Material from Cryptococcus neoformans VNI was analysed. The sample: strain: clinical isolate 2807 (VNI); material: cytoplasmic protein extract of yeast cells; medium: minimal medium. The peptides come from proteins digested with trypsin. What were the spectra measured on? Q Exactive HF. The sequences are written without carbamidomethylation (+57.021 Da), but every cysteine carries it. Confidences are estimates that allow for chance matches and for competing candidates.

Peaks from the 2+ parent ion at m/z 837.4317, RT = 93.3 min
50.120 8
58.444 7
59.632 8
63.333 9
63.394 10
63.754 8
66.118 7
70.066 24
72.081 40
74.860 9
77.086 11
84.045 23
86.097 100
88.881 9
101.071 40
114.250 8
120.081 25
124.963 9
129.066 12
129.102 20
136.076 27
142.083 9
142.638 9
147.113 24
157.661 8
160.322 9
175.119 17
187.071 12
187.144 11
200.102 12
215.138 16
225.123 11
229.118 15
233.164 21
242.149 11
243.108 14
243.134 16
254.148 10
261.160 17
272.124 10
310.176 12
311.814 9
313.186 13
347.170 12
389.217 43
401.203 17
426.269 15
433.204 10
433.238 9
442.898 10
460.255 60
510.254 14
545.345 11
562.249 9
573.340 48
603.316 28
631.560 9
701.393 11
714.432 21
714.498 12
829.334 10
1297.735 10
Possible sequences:
* LFQALQPGTDPDIMK | firm
Precursor error: -0.4 ppm
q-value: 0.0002
From protein: Proteasome activator subunit 4 (CNAG_05977, J9VPV9)
Annotation:
70.066,Imm-P
84.045,Imm-Q-NH3
86.097,Imm-L/I
101.071,Imm-Q
120.081,Imm-F
129.102,y1-H2O
147.113,y1
233.164,a2
261.160,b2
313.186,int QAL
347.170,int FQA
389.217,b3
460.255,b4
545.345,a5
573.340,b5
603.316,y5
701.393,b6